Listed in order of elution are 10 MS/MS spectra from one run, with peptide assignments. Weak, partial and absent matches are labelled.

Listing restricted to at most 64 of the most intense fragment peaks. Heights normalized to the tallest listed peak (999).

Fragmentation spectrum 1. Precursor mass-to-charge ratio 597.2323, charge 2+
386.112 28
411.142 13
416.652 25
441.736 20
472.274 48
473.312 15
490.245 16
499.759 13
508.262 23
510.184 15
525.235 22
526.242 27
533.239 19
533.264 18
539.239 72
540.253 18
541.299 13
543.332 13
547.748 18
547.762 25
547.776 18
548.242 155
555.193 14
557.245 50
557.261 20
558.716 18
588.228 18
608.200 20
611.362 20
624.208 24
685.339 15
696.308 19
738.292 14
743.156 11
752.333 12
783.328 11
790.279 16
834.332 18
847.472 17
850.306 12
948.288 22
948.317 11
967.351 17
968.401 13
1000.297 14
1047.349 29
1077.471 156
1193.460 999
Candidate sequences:
1) S(+79.97)RSGSS(+79.97)PEVK 65%
2) SRS(+79.97)GSS(+79.97)PEVK 30%
Peak assignments (top candidate):
411.142 b(3)
472.274 y(4)
541.299 y(5)-H3PO4
548.242 precursor-H3PO4++
555.193 b(5)
588.228 precursor-H2O++
624.208 b(6)-H3PO4
685.339 y(7)-H3PO4
783.328 y(7)
850.306 b(8)-H3PO4
948.288 b(8)
1047.349 b(9)
1193.460 precursor

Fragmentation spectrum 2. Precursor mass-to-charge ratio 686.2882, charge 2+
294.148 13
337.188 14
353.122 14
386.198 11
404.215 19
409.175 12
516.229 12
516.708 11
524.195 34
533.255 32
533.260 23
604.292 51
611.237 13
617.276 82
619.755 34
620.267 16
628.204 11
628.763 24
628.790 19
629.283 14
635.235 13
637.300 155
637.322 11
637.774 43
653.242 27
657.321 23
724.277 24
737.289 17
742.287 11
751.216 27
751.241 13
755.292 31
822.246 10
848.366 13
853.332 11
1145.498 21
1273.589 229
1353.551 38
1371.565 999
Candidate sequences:
1) KGS(+79.97)DSSIPDEEK 55%
2) KGSDS(+79.97)SIPDEEK 25%
3) KGSDSS(+79.97)IPDEEK 5%
Peak assignments (top candidate):
353.122 b(3)
617.276 y(5)
637.300 precursor-H3PO4++
657.321 b(7)-H3PO4
737.289 b(7)-H2O
755.292 b(7)
1145.498 y(11)-H3PO4
1371.565 precursor

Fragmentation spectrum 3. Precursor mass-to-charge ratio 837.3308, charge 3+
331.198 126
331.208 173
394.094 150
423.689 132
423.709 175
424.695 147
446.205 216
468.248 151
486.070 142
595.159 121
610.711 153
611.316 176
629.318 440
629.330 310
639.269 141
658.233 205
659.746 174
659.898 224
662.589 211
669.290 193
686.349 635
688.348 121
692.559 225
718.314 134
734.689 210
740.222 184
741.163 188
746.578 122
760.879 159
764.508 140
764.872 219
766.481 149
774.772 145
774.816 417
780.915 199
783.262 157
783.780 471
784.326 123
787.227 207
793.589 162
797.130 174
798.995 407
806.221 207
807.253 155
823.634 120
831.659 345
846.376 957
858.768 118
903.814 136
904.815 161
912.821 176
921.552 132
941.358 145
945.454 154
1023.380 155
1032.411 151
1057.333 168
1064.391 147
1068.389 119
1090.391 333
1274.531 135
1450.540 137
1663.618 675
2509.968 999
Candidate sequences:
1) HT(+79.97)PNTSDNEGSDTEVC(+57.02)GPNSPSK 45%
2) HTPNTS(+79.97)DNEGSDTEVC(+57.02)GPNSPSK 20%
3) HTPNT(+79.97)SDNEGSDTEVC(+57.02)GPNSPSK 15%
Peak assignments (top candidate):
331.198 y(3)
423.689 y(8)++
610.711 b(11)++
611.316 y(6)-H2O
629.330 y(6)
686.349 y(7)
774.772 b(14)-NH3++
783.262 b(14)++
831.659 precursor-NH3+++
846.376 y(8)
903.814 b(16)-H2O++
912.821 b(16)++
945.454 y(9)
1090.391 b(20)++
2509.968 precursor

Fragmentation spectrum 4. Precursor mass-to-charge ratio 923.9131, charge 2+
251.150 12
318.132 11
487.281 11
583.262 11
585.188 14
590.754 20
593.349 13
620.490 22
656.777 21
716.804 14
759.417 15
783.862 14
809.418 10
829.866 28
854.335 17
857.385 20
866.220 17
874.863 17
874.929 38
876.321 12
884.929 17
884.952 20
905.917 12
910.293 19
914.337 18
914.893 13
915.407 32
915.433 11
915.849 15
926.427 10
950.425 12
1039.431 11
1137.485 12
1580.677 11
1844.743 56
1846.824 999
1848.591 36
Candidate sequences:
1) HLSTPSSVS(+79.97)PEPQDSAK 30%
2) HLSTPSSVSPEPQDS(+79.97)AK 30%
Peak assignments (top candidate):
251.150 b(2)
809.418 b(8)
874.929 precursor-H3PO4++
914.893 precursor-H2O++
915.407 precursor-NH3++
1137.485 y(10)
1846.824 precursor

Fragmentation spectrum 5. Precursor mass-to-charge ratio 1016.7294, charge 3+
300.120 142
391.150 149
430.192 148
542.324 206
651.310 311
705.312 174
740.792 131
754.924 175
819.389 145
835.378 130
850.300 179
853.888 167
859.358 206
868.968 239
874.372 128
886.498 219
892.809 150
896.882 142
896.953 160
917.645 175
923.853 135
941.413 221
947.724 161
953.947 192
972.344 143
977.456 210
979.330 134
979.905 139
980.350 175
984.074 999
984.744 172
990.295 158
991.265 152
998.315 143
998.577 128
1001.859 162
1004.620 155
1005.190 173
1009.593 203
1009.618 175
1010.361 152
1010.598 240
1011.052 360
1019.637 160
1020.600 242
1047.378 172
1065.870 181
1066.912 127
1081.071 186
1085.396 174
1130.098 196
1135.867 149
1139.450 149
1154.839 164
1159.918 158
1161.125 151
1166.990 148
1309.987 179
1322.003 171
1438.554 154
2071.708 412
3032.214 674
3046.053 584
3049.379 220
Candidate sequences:
1) SEAAAPHT(+79.97)DAGGGLS(+79.97)SDEEEGTSSQAEAAR 15%
2) SEAAAPHT(+79.97)DAGGGLSS(+79.97)DEEEGTSSQAEAAR 15%
3) SEAAAPHTDAGGGLS(+79.97)S(+79.97)DEEEGTSSQAEAAR 15%
4) S(+79.97)EAAAPHTDAGGGLS(+79.97)SDEEEGTSSQAEAAR 5%
Peak assignments (top candidate):
430.192 b(5)
819.389 y(8)
923.853 y(17)++
977.456 y(10)
984.074 precursor-H3PO4+++
1011.052 precursor-NH3+++
1309.987 y(25)++
2071.708 b(20)

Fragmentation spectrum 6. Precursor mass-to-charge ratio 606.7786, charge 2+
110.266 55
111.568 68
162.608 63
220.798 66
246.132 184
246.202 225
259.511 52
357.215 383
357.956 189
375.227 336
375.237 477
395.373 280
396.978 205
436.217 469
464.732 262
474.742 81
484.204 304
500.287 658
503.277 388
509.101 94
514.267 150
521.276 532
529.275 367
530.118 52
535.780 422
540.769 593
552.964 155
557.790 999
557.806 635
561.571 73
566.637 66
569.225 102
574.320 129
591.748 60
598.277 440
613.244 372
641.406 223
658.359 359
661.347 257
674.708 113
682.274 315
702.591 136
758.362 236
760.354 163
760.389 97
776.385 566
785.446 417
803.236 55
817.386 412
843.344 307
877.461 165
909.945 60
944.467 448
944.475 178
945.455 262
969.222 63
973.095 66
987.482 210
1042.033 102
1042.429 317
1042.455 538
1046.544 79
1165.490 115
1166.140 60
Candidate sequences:
1) GLS(+79.97)VDSAQEVK 99%
Share of listed intensity explained: 31%
Backbone bonds with an ion: 6 of 10
Peak assignments:
357.215 y(3)-H2O
375.227 y(3)
503.277 y(4)
529.275 y(10)-H3PO4++
557.790 precursor-H3PO4++
574.320 y(5)
598.277 precursor-NH3++
661.347 y(6)
758.362 y(7)-H2O
776.385 y(7)
944.467 y(9)-H3PO4
1042.455 y(9)

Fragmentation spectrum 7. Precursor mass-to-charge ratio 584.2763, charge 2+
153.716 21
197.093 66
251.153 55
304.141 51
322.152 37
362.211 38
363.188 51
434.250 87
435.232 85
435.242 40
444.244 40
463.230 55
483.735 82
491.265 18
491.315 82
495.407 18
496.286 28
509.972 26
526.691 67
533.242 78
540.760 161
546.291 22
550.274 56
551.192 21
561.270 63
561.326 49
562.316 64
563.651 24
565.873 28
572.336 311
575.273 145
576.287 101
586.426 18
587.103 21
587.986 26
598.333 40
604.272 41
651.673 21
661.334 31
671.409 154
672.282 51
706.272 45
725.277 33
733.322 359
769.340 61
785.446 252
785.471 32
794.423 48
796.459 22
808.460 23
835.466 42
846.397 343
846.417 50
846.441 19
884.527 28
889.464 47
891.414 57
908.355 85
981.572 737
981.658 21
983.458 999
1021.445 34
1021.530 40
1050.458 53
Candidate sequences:
1) SPHIETY(+79.97)LK 99%
Share of listed intensity explained: 40%
Backbone bonds with an ion: 7 of 8
Peak assignments:
304.141 b(3)-H2O
322.152 b(3)
435.232 b(4)
540.760 y(8)++
575.273 precursor-H2O++
604.272 y(4)
733.322 y(5)
846.397 y(6)
908.355 b(7)
983.458 y(7)
1021.445 b(8)

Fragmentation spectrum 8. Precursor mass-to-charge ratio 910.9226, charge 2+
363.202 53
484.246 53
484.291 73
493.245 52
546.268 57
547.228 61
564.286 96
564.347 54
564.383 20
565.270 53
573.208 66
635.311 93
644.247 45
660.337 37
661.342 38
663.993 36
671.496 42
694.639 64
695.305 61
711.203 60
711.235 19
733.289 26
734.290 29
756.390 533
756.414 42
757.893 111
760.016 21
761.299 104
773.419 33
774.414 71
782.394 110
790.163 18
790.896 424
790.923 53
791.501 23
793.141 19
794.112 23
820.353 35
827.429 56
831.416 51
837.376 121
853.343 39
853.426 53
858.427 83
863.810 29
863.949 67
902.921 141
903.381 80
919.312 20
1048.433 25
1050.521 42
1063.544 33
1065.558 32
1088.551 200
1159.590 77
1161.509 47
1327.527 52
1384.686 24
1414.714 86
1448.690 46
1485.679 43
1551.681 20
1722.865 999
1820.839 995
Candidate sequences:
1) AAS(+79.97)PPASASDLIEQQQK 99%
Share of listed intensity explained: 47%
Backbone bonds with an ion: 6 of 16
Peak assignments:
564.286 b(7)-H3PO4
635.311 b(8)-H3PO4
644.247 b(7)-H2O
660.337 y(5)
733.289 b(8)
756.390 y(14)++
773.419 y(6)
790.896 y(15)-H3PO4++
837.376 b(10)-H3PO4
1048.433 b(11)
1063.544 b(12)-H3PO4
1088.551 y(9)
1159.590 y(10)
1161.509 b(12)
1414.714 y(13)
1448.690 b(15)-H3PO4
1820.839 precursor

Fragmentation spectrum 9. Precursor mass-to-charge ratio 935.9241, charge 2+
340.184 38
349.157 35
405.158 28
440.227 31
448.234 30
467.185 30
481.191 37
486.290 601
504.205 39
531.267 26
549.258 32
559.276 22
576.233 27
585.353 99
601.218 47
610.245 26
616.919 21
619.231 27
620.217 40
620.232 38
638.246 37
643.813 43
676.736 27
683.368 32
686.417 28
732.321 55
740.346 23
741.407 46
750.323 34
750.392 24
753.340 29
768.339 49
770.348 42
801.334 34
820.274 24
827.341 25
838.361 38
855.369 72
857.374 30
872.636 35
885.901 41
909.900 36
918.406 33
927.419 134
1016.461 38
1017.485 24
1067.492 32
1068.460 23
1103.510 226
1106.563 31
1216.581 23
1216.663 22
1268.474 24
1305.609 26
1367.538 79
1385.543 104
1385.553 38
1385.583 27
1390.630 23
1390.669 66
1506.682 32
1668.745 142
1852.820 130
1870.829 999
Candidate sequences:
1) TTYDSSLSSY(+79.97)TVPLEK 95%
Share of listed intensity explained: 64%
Backbone bonds with an ion: 9 of 15
Peak assignments:
340.184 int. PLE
481.191 b(4)
486.290 y(4)
585.353 y(5)
686.417 y(6)
740.346 a(7)
750.323 b(7)-H2O
753.340 y(13)++
768.339 b(7)
855.369 b(8)
927.419 precursor-NH3++
1016.461 y(8)
1103.510 y(9)
1216.581 y(10)
1268.474 b(11)-H2O
1367.538 b(12)-H2O
1385.553 b(12)
1390.669 y(12)
1668.745 y(14)
1870.829 precursor

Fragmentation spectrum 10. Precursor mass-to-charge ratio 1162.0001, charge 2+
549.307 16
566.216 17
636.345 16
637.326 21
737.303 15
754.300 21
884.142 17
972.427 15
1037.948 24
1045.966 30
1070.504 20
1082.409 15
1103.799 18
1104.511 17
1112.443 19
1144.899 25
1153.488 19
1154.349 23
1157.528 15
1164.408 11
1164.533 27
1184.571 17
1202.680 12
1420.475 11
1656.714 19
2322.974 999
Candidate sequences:
1) YSEWTSPAEDSS(+79.97)PGISLSSSR 80%
2) YSEWTSPAEDS(+79.97)SPGISLSSSR 5%
Peak assignments (top candidate):
549.307 y(5)
566.216 b(4)
754.300 b(6)
972.427 y(18)++
1070.504 y(10)
1153.488 precursor-NH3++
1157.528 y(11)
1420.475 b(12)
1656.714 y(16)
2322.974 precursor

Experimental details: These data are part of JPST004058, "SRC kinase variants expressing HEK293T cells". The material is from Homo sapiens. Sample conditions: strain: HEK293T; material: cell lysate; extract: TiO2 phosphopeptide enrichment. The peptides result from digestion with trypsin.